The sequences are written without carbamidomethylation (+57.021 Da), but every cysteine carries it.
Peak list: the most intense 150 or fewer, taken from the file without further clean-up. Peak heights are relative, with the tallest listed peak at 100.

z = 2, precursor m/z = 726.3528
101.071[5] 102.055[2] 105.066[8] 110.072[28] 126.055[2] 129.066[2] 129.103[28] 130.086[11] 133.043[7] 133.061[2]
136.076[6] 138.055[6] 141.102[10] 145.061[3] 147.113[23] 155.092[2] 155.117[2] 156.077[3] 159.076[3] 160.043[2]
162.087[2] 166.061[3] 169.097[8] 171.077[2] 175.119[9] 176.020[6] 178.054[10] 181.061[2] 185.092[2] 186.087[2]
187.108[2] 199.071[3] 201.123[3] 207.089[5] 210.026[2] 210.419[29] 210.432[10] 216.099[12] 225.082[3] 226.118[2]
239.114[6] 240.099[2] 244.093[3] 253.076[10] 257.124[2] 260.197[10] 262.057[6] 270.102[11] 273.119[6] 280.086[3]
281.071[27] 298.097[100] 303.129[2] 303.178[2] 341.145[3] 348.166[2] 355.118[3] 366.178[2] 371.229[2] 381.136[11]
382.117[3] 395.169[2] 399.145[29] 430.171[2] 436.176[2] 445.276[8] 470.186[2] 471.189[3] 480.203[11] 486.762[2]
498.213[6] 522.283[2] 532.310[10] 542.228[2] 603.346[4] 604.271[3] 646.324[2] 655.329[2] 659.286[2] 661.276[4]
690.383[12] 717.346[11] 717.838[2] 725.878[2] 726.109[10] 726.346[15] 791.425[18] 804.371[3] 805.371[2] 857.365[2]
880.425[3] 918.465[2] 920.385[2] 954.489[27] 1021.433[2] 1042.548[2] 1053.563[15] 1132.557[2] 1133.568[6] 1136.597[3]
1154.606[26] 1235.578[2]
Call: CHTVYTSASGQLK (firm)
Mods: only the fixed ones
Calculated monoisotopic mass: 1450.6875 Da
Error: +2.5 ppm
Backbone bonds with an ion: 10 of 12
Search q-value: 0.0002
Precursor neutral mass: 1450.691 Da
Stretches of unproven order: C1-H2, G10-Q11
Fragment ions: 101.071 -> immonium Q; 110.072 -> immonium H; 129.103 -> y1-H2O; 130.086 -> y1-NH3; 133.043 -> a1; 136.076 -> immonium Y; 145.061 -> SG internal; 147.113 -> y1; 159.076 -> SA internal; 186.087 -> GQ internal; 201.123 -> TV internal; 216.099 -> ASG internal; 239.114 -> HT internal; 260.197 -> y2; 270.102 -> a2; 273.119 -> SGQ internal; 280.086 -> b2-H2O; 298.097 -> b2; 303.129 -> SASG internal; 371.229 -> y3-NH3; 381.136 -> b3-H2O; 399.145 -> b3; 445.276 -> y4; 480.203 -> b4-H2O; 498.213 -> b4; 532.310 -> y5; 603.346 -> y6; 661.276 -> b5; 690.383 -> y7; 717.346 -> p-H2O²⁺; 717.838 -> p-NH3²⁺; 726.346 -> p²⁺; 791.425 -> y8; 920.385 -> b8; 954.489 -> y9; 1053.563 -> y10; 1136.597 -> y11-H2O; 1154.606 -> y11

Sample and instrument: Source species: Macrostomum lignano. The sample: strain: DV1; material: tail tissue; extract: deglycosylated. The protease here was trypsin. How were the spectra acquired? On Q Exactive, using HCD.